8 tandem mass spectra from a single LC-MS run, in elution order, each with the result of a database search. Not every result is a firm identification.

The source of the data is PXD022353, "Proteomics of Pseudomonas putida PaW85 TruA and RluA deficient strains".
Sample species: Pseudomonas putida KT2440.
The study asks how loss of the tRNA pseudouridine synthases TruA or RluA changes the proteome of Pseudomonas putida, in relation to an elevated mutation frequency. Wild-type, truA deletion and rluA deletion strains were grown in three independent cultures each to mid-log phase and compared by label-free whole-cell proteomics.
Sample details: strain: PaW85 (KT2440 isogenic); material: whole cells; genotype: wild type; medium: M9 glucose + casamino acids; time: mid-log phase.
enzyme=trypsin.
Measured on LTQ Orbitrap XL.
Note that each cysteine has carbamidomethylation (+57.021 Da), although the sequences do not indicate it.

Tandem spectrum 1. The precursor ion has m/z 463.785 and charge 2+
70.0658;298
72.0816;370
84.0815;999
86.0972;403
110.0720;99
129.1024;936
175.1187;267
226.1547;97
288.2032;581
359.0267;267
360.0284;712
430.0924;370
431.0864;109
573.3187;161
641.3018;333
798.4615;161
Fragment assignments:
* 175.1187 = y1
* 288.2032 = y2
* 573.3187 = y5
* 798.4615 = y7
* 226.1547 = b2
* 70.0658 = imm. P
* 84.0815 = imm. K-17
* 86.0972 = imm. L/I
Shortlist:
* KPKPGMLR | strong, 95%
Matched intensity: 48%
From protein: D-glycero-beta-D-manno-heptose-1,7-bisphosphate 7-phosphatase (gmhB, Q88RS0)
Protein's organism: Pseudomonas putida

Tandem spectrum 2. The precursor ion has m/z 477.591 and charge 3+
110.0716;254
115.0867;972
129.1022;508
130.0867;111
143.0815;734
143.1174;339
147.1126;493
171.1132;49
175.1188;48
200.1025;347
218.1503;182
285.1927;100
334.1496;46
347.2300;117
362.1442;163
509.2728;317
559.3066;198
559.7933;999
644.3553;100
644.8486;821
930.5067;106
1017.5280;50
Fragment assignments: none made
Shortlist: none found

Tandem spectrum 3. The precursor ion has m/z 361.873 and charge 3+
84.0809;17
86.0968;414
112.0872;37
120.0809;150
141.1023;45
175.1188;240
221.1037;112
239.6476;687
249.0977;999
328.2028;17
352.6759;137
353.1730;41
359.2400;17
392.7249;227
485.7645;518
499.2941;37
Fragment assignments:
* 175.1188 = y1
* 499.2941 = y4
* 328.2028 = y5(2+)
* 392.7249 = y6(2+)
* 485.7645 = y7(2+)
* 86.0968 = imm. L/I
* 112.0872 = imm. R-17
Shortlist:
* LWERPVQR | very strong, 98%
Matched intensity: 40%
From protein: Tryptophan 2-monooxygenase (PP_4983, Q88D45)
Protein's organism: Pseudomonas putida

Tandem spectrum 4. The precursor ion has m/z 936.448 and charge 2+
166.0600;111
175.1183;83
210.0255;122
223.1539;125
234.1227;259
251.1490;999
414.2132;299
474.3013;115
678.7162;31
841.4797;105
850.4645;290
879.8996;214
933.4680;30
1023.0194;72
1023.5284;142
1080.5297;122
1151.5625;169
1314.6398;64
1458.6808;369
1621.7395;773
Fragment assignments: none made
Shortlist: no reliable match

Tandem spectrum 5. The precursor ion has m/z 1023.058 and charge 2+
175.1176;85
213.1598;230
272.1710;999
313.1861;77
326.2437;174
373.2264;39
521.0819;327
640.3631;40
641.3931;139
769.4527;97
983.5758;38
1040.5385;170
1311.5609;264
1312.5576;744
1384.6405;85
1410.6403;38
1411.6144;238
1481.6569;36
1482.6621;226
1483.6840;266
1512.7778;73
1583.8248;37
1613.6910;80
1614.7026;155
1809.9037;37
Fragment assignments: none made
Shortlist: no reliable match

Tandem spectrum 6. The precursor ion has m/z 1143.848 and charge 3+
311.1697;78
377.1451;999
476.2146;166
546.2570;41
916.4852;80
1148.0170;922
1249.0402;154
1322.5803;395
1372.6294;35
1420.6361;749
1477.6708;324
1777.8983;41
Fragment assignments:
* 916.4852 = y8
* 1148.0170 = y20(2+)
* 1249.0402 = y22(2+)
* 1322.5803 = y23(2+)
* 1420.6361 = y25(2+)
* 1477.6708 = y26(2+)
* 377.1451 = b3
* 476.2146 = b4
* 311.1697 = int. VNP
* 546.2570 = int. PVFSD
Shortlist:
* NDFVNPVFSDPTWGVSDQDMFDRGNEELAK | weak, 60%

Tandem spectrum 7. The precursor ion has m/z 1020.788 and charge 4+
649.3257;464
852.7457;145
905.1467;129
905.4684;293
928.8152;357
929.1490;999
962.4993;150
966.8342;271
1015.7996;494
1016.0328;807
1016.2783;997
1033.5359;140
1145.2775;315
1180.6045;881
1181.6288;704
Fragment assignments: none made
Shortlist: unknown

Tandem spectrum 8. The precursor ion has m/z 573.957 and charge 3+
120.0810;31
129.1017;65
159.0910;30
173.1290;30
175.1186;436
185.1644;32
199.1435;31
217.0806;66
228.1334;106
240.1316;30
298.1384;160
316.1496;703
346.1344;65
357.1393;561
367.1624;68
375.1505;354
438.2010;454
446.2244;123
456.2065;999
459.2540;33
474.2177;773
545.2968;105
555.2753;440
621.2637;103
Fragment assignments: none made
Shortlist: not identified